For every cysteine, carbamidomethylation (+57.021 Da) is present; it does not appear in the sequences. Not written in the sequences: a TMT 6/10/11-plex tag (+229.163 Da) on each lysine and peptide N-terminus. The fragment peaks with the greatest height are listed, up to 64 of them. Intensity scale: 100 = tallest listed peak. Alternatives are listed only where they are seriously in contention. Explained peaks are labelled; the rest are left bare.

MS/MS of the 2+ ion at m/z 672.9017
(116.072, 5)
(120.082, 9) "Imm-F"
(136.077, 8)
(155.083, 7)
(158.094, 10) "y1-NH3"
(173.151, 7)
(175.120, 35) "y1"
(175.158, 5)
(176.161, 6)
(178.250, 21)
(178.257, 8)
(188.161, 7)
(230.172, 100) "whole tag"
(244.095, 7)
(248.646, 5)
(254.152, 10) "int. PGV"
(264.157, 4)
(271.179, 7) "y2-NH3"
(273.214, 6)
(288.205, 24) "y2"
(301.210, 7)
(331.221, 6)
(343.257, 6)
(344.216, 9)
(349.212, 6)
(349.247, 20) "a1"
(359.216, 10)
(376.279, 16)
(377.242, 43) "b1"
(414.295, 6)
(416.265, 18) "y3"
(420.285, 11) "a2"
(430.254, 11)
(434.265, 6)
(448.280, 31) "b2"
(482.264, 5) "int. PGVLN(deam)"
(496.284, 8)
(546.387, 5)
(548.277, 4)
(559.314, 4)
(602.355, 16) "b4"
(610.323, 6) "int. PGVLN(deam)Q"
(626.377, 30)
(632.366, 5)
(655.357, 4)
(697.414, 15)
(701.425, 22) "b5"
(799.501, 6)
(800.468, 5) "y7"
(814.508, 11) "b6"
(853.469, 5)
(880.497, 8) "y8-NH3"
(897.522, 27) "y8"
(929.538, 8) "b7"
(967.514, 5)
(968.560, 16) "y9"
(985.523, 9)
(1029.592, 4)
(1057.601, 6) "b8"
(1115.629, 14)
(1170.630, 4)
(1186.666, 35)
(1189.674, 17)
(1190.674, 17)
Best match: FAPGVLN(deam)QLR
Confidence: firm, 98%
Other possibilities: none
Modifications: deamidation on N7; Elemental formula: C59[13C]4H102N15[15N]O16; Bonds covered: 9 of 9; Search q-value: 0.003; From protein: Glycine--tRNA ligase beta subunit (glyS, B8FUJ0); Position in protein: 18-27; Organism: Desulfitobacterium hafniense; Neutral mass: 1343.789 Da; Order taken from the database: none

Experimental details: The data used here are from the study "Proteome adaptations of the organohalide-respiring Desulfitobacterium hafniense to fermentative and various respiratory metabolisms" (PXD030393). Sample origin: Desulfitobacterium hafniense DCB-2. Sample conditions: strain: DCB-2; material: cells; extract: OFF-Gel peptide fraction; fraction: 07. The digest was prepared with trypsin. The instrument was Orbitrap Fusion Lumos, and the fragmentation method was HCD.